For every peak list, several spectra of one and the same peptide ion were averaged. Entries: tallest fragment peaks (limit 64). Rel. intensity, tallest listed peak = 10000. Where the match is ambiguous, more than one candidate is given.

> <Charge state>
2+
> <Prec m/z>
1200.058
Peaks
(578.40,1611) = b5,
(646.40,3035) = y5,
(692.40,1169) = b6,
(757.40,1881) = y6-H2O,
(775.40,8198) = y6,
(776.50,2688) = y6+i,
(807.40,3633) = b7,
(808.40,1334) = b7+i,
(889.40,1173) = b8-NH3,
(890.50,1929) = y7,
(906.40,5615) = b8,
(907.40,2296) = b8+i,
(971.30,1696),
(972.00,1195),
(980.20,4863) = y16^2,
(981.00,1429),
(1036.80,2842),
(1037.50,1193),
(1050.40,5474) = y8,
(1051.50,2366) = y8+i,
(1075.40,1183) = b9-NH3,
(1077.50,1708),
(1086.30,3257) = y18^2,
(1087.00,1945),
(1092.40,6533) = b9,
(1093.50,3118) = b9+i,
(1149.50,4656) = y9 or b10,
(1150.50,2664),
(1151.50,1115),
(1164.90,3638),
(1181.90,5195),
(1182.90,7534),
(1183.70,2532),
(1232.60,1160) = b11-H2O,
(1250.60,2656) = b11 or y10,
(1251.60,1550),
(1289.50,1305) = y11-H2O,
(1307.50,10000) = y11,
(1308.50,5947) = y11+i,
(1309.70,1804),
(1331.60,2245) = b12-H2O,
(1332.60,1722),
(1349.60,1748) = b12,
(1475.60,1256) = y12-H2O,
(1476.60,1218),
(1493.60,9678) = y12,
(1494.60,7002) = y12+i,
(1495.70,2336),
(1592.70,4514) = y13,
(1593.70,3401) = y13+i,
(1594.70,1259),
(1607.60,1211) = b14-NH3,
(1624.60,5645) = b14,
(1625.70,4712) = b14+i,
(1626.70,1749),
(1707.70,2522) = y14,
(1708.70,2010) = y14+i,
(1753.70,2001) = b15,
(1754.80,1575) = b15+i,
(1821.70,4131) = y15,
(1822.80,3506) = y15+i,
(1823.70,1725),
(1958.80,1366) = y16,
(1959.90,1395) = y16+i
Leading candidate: VEVLHNDVWGTVC[Carbamidomethyl]DEGWDLR
Probability correct: 99%
Lower-ranked matches: none close
Matched intensity: 75%
Bonds covered: 11 of 19

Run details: Species sampled: Gallus gallus. Fragmentation mode: CID. Fragments were measured at unit resolution, so match them within 0.5 m/z.